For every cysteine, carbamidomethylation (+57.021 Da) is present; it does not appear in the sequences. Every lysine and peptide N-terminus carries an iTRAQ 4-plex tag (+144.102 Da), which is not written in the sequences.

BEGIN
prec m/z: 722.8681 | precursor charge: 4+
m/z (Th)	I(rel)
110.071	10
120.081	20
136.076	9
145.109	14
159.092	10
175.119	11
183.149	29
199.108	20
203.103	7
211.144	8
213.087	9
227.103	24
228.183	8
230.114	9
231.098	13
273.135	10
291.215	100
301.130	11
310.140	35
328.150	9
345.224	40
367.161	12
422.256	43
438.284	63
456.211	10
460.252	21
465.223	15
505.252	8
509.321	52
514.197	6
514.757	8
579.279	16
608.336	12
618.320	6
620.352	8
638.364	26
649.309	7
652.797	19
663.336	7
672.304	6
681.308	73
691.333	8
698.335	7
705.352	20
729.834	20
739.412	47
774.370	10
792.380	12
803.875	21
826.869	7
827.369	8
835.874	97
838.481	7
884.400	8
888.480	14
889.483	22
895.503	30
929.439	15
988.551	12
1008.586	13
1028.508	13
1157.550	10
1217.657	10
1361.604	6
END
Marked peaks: 291.215 y1; 438.284 y2; 509.321 y3; 638.364 y4; 739.412 y5; 838.481 y6; 895.503 y7; 1008.586 y8; 505.252 b3; 691.333 b4; 792.380 b5; 929.439 b6; 465.223 b6²⁺; 1028.508 b7; 514.757 b7²⁺; 1157.550 b8; 579.279 b8²⁺; 652.797 b9²⁺; 1361.604 b10; 681.308 b10²⁺; 729.834 b11²⁺; 835.874 b13²⁺; 884.400 b14²⁺; 620.352 y4-H2O; 774.370 b5-H2O; 672.304 b10-H2O²⁺; 826.869 b13-H2O²⁺; 663.336 a4; 183.149 internal PI-CO; 203.103 internal TE-CO; 211.144 internal PI; 213.087 internal PD; 231.098 internal TE; 310.140 internal PPD; 367.161 internal GPPD; 110.071 Imm-H; 120.081 Imm-F; 159.092 Imm-W; 145.109 intact tag; 827.369 b13-H2O²⁺ M+1
Sequences that fit: {"SSWWTHVEM[Oxidation]GPPDPILGVTEAFK": 0.99}
Formula: C128[13C]6H198N30[15N]2O37S | Theoretical neutral mass: 2887.4458 Da | Mass error: -0.9 ppm | Backbone bonds with an ion: 19 of 22 | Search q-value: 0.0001 | Source protein: Aspartate aminotransferase, mitochondrial (Got2, P05202) | Protein positions: 30-52 | Neutral mass: 2887.443 Da | Peptide ends: one end was not made by the enzyme

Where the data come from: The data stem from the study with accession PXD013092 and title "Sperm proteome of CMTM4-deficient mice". Organism of origin: Mus musculus. The proteins were cleaved with trypsin. Tandem mass spectra were obtained on Q Exactive.